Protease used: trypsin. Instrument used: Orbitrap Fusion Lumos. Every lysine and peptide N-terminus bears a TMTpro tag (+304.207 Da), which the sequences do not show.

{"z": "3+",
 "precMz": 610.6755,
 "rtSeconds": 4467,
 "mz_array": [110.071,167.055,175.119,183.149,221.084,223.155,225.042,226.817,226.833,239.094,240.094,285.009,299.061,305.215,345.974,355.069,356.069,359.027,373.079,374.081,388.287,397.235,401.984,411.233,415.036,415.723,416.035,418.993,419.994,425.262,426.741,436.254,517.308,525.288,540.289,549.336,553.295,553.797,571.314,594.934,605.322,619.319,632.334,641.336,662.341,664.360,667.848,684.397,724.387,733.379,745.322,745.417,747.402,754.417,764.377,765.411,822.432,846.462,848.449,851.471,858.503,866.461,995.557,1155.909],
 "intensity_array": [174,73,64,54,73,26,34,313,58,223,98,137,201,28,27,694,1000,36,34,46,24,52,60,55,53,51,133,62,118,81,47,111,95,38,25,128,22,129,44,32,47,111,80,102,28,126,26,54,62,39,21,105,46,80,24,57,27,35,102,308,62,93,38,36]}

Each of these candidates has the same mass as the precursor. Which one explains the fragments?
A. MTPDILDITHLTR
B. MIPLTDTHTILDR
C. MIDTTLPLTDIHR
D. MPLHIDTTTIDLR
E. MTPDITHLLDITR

C - MIDTTLPLTDIHR.

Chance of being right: 0.99
Labelled peaks:
| m/z | ion |
|---|---|
| 110.071 | imm H |
| 175.119 | y_1 |
| 305.215 | cleaved tag |
| 425.262 | y_3 |
| 436.254 | b_1 |
| 540.289 | y_4 |
| 549.336 | b_2 |
| 632.334 | y_11-18^2 |
| 641.336 | y_5 |
| 664.360 | b_3 |
| 747.402 | b_4-18 |
| 754.417 | y_6 |
| 765.411 | b_4 |
| 848.449 | b_5-18 |
| 851.471 | y_7 |
| 866.461 | b_5 |
Likely also present: EHIHIDGMPLHIIDTAGLR [z=4] - y_5 517.308, b_2 571.314, b_3 684.397, y_7 745.417, y_8 858.503, y_9 995.557